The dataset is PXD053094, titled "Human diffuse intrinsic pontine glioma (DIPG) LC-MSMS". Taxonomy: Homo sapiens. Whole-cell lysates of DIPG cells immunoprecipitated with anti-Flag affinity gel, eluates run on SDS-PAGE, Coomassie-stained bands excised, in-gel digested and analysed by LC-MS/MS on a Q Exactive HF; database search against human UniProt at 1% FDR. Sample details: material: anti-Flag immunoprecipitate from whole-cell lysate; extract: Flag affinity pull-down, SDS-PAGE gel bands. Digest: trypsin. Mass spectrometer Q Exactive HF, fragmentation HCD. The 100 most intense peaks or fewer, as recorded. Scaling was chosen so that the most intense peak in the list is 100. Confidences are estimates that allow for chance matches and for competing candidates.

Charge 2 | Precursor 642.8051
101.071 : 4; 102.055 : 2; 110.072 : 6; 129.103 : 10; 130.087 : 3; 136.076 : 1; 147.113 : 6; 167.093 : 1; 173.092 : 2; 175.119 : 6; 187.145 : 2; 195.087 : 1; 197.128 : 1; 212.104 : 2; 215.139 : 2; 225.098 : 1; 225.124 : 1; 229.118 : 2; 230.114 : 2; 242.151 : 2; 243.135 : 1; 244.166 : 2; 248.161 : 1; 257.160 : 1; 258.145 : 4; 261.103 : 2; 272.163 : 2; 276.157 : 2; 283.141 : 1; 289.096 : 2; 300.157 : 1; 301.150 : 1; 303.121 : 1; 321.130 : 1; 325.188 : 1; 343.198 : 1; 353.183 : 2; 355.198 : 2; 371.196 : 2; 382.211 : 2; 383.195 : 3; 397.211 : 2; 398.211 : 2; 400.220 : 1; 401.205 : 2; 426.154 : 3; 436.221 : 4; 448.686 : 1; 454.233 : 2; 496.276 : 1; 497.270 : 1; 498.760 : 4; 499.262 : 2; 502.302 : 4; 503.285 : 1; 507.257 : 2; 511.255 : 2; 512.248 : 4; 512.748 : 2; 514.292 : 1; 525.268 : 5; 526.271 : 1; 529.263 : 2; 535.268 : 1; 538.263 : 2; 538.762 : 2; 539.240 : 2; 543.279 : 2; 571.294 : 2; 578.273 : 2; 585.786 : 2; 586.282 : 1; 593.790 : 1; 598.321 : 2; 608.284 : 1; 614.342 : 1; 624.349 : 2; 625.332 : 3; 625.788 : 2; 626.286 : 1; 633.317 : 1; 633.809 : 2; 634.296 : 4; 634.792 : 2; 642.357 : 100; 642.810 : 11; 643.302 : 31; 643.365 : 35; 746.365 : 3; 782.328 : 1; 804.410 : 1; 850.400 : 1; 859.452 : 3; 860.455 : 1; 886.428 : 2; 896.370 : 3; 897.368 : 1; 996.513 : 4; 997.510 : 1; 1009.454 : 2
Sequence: NC[Propionamide]HLNENIEK
How sure: high, 90%
Modified residues: propionamide on C2; Elemental formula: C52H85N17O19S; Calculated mass: 1283.5928 Da; Mass error: +2.2 ppm; Order taken from the database: N5-E6
Marked peaks: E immonium 102.055, H immonium 110.072, y1-H2O 129.103, y1-NH3 130.087, y1 147.113, y2-H2O 258.145, a2 261.103, y2 276.157, b2 289.096, b3 426.154, b7^2+ 448.686, y8^2+ 498.760, y8^2+ iso1 499.262, y4 503.285, b4 539.240, y9^2+ 585.786, y9^2+ iso1 586.282, precursor-H2O^2+ 633.809, precursor-NH3^2+ 634.296, precursor-NH3^2+ iso1 634.792, y6 746.365, b6 782.328, y7 859.452, y7 iso1 860.455, b7 896.370, b7 iso1 897.368, y8 996.513, y8 iso1 997.510, b8 1009.454